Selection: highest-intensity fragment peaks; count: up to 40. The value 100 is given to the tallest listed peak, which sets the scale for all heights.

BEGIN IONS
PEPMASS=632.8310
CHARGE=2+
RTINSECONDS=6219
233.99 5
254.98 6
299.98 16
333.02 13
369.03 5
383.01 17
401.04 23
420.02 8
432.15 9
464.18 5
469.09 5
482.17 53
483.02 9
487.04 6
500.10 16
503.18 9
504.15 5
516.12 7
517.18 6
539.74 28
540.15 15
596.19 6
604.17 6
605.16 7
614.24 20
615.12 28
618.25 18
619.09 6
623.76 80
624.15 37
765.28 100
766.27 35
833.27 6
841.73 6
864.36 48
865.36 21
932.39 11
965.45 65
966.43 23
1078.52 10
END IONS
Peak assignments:
299.98 → b3+
333.02 → y2+
383.01 → b4-H2O+ or y6++
401.04 → b4+
432.15 → y3+
482.17 → b5-H2O+
483.02 → b5-H2O+ isotope
500.10 → b5+
503.18 → y4+
539.74 → y9++
618.25 → y5+
619.09 → y5+ isotope
623.76 → precursor-H2O++
765.28 → y6+
766.27 → y6+ isotope
833.27 → b8+
864.36 → y7+
865.36 → y7+ isotope
932.39 → b9+
965.45 → y8+
966.43 → y8+ isotope
1078.52 → y9+
Possible peptides:
1) DALTVFDAVWK	secure, 99%
PTMs: none
Calculated monoisotopic mass: 1263.6499 Da
Error: -2.0 ppm
Intensity explained: 77%
Protein: DUF1989 domain-containing protein (HLI17_01120, A0A7Y2R0C8)

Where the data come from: This one is from Rhizobium cf. leguminosarum. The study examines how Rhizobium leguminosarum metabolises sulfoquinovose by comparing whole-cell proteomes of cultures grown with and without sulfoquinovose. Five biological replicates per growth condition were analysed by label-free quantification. Protease for the digest: trypsin. Instrument and fragmentation method: LTQ Orbitrap Elite, CID. MS2 resolution: low (0.5 m/z tolerance).